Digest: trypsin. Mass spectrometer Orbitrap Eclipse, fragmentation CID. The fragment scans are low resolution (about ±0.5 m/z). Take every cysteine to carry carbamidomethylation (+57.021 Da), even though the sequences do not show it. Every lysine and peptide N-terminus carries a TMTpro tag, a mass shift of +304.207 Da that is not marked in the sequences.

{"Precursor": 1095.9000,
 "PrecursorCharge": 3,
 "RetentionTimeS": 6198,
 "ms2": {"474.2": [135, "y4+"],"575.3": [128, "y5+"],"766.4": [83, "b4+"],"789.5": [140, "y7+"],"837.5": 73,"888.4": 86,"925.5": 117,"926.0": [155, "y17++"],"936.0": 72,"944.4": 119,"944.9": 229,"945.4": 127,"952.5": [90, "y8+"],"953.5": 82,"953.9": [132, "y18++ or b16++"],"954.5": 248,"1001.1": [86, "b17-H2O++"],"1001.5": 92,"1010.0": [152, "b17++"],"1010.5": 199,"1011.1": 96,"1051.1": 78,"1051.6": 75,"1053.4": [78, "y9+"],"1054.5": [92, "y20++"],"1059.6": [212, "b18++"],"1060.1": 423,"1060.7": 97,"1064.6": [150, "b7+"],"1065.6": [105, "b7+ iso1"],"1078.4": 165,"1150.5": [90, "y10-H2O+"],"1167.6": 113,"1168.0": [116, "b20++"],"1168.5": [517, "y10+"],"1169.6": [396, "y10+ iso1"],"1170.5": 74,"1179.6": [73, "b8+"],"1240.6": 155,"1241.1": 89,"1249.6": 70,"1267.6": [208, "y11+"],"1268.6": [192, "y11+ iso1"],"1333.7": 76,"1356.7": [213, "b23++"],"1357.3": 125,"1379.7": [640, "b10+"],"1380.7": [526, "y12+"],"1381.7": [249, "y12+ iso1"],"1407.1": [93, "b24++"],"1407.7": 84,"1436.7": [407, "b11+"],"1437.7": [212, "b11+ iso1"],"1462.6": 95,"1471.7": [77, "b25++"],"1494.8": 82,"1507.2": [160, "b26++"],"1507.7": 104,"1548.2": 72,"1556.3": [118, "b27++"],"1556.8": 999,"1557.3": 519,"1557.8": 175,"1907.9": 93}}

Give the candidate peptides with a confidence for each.
- DAFQAQVDSLGPGTTLLVDTYDVTEAVR - 0.99

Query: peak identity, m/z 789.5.
The peak at m/z 789.5 is y7+: the last 7 residues (DVTEAVR), charge 1+.